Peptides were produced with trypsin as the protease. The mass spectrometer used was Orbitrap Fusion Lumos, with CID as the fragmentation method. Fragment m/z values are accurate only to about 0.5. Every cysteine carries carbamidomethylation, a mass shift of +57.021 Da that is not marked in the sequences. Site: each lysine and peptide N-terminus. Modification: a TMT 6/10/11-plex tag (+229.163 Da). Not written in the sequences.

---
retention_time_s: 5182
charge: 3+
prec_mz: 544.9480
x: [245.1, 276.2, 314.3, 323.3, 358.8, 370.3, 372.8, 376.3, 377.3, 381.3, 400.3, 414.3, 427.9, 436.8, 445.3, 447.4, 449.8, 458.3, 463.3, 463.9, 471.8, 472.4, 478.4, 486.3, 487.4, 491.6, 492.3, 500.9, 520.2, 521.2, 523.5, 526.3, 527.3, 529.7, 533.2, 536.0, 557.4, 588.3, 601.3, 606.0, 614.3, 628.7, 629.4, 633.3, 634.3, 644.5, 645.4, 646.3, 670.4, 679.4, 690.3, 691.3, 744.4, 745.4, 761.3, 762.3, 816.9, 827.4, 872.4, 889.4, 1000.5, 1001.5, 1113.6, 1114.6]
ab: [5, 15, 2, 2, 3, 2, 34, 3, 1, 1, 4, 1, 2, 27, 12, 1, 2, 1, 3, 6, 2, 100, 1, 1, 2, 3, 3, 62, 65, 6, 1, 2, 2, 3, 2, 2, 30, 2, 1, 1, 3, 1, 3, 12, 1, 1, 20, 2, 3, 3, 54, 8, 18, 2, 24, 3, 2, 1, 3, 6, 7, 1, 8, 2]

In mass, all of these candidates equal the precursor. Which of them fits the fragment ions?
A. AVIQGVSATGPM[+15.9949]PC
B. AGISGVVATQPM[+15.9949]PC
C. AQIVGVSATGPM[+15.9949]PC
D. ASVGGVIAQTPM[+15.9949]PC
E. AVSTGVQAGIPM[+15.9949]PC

E. Looking at matched b and y ions, we get 4 for A, 4 for B, 3 for C, 5 for D and 14 for E.

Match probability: 99%
Explained peaks: 276.2 y2+ | 520.2 y4+ | 633.3 y5+ | 690.3 y6+ | 761.3 y7+ | 889.4 y8+ | 400.3 b2+ | 645.4 b5+ | 744.4 b6+ | 372.8 b6++ | 436.8 b7++ | 472.4 b8++ | 1000.5 b9+ | 500.9 b9++ | 1113.6 b10+ | 557.4 b10++ | 679.4 b12++ | 463.3 b8-H2O++ | 670.4 b12-H2O++ | 521.2 y4+ iso1 | 634.3 y5+ iso1 | 646.3 b5+ iso1 | 691.3 y6+ iso1 | 745.4 b6+ iso1 | 762.3 y7+ iso1 | 1001.5 b9+ iso1 | 1114.6 b10+ iso1